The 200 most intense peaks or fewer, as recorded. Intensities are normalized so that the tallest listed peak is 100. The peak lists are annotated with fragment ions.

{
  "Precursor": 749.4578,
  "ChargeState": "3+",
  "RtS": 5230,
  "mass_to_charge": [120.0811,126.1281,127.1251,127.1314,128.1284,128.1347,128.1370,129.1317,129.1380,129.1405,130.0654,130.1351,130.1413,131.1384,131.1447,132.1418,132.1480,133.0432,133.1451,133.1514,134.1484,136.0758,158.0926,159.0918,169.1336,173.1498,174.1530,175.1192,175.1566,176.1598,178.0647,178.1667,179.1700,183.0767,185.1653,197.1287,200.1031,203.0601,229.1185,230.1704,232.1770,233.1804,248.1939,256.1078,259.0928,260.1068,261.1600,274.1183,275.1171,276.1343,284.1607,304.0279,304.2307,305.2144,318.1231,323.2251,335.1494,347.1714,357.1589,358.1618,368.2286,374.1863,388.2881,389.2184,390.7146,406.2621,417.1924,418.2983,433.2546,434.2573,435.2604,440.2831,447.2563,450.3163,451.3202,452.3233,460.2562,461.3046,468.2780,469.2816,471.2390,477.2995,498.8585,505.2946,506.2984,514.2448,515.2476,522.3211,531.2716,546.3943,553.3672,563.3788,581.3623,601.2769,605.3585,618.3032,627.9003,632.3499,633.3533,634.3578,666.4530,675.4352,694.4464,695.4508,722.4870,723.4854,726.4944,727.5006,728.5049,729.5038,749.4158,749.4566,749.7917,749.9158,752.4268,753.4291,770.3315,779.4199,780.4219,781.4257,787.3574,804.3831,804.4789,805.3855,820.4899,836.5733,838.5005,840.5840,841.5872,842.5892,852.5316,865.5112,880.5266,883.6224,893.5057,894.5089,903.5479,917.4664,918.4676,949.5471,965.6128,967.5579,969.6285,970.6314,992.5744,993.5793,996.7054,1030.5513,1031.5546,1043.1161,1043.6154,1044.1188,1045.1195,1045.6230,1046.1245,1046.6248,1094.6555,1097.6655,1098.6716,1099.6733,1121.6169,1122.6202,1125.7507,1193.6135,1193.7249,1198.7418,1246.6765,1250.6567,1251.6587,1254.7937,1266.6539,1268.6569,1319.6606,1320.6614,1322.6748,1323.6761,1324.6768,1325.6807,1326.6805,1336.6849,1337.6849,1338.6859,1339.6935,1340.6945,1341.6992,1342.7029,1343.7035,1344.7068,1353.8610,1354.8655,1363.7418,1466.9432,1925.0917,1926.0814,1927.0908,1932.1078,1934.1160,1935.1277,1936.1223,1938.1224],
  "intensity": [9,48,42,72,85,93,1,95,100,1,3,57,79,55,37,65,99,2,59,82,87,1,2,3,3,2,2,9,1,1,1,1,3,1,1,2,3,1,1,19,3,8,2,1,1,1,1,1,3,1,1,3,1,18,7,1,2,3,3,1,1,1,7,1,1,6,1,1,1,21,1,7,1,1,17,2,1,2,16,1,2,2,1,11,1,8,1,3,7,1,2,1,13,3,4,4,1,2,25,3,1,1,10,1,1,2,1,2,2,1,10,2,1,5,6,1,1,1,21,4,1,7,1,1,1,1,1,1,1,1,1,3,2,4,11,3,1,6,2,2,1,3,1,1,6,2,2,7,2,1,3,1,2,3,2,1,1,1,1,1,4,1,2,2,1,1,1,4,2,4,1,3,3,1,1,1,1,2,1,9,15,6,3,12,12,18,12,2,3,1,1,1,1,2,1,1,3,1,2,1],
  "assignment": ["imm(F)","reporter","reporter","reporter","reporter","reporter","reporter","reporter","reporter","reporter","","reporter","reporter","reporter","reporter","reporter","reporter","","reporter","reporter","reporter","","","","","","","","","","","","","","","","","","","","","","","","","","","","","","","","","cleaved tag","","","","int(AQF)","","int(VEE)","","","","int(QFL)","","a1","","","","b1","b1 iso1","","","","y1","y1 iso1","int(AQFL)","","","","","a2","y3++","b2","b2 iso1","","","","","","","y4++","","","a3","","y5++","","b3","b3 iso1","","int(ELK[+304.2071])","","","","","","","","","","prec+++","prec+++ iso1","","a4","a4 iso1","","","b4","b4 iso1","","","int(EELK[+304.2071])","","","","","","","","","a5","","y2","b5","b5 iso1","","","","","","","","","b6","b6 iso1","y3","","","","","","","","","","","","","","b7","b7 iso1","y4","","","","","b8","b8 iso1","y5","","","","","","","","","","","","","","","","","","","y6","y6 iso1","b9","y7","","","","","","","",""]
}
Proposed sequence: [+304.2071]-EAQFLVEELK[+304.2071]K[+304.2071]
Certainty: 0.99
Formula: C85[13C]21H175N17[15N]6O28; Precursor mass error: +0.5 ppm; Backbone bonds with an ion: 10 of 10; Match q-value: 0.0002; Taxon: Rattus norvegicus; Measured neutral mass: 2245.352 Da; Order not fixed by the main ion series: none
Probably co-isolated: [+304.2071]-YIIWSPVC[+57.0215]R, 2+, precursor 749.42. Ions: y1 175.1192, y2 335.1494, y4 531.2716, b2 581.3623, y5 618.3032, b3 694.4464, y6 804.3831, b4 880.5266, y7 917.4664, b5 967.5579, y8 1030.5513

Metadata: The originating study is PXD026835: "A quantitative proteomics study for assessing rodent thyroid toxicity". The origin of the sample is Rattus norvegicus. Conditions of this sample: strain: Wistar (RjHan:WI), male; material: liver; fraction: 1. Proteolysis: trypsin. Instrument used: Q Exactive HF. Fragmentation used: HCD.